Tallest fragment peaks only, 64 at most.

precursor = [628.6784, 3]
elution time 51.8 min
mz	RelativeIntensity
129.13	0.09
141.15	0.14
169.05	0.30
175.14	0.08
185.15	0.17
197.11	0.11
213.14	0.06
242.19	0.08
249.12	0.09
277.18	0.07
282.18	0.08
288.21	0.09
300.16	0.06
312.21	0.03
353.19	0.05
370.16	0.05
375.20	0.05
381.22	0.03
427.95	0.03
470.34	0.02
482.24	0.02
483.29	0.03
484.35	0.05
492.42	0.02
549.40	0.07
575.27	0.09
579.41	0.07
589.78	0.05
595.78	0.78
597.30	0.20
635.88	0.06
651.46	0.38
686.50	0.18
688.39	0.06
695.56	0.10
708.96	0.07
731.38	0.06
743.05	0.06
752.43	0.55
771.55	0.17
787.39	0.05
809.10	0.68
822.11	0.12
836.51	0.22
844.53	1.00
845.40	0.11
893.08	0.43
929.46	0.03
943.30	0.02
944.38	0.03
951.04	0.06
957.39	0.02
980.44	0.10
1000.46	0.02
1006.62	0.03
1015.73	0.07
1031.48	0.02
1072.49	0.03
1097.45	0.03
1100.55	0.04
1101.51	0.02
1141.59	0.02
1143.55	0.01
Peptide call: VPALSDNRTLEIAEISR
Confidence in the match: near certain
Other possibilities: nothing close
Monoisotopic mass: 1883.0112 Da | Order not fixed by the main ion series: N7-R8, T9-E11, A13-E14, I15-S16
Assigned peaks:
175.14 → y1
375.20 → y3
575.27 → y5
288.21 → y5^2+
688.39 → y6
1031.48 → y9
651.46 → y11^2+
708.96 → y12^2+
752.43 → y13^2+
809.10 → y14^2+
844.53 → y15^2+
893.08 → y16^2+
595.78 → y16^3+
197.11 → b2
381.22 → b4
169.05 → a2
353.19 → a4

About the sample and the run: The sample was digested using trypsin. Precursors were fragmented using HCD; instrument: Orbitrap Fusion. The fragment scans are low resolution (about ±0.5 m/z).